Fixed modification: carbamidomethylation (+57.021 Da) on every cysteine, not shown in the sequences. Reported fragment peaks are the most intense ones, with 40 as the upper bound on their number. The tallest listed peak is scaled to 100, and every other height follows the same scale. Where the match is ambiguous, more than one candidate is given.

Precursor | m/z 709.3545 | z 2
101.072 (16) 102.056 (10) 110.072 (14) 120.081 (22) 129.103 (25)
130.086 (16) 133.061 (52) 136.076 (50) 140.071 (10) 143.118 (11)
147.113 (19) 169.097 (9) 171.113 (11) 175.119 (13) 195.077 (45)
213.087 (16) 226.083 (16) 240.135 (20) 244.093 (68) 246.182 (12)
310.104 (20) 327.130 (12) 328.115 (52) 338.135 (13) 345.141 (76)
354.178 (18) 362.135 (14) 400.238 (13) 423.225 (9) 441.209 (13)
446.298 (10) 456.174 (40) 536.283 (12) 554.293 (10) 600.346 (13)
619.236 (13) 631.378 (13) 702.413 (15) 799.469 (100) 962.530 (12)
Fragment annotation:
101.072 → Q immonium
129.103 → y1-H2O
130.086 → y1-NH3
136.076 → Y immonium
147.113 → y1
169.097 → internal PA
195.077 → b2-H2O
213.087 → b2
240.135 → internal PAA
244.093 → internal DQ
246.182 → y2
310.104 → b3-H2O
327.130 → internal TDQ-H2O
328.115 → b3
345.141 → internal TDQ
354.178 → internal PAAN
400.238 → y8 2+
441.209 → internal PAANS
446.298 → y4
456.174 → b4
554.293 → internal PAANSL
619.236 → b5
631.378 → y6
702.413 → y7
799.469 → y8
962.530 → y9
Best hit: (-17.03)-QTDQYPAANSLVK - very high, 99%
Precursor error: +4.2 ppm; Backbone bonds with an ion: 9 of 12; Residues the ladder does not order: Q1-T2, A8-N9, S10-L11

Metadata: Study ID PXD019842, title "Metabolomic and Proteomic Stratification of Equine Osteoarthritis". Sample organism: Equus caballus. Conditions of this sample: material: synovial fluid; extract: ProteoMiner depleted. Proteolysis was carried out with trypsin. Mass spectrometer used: Q Exactive.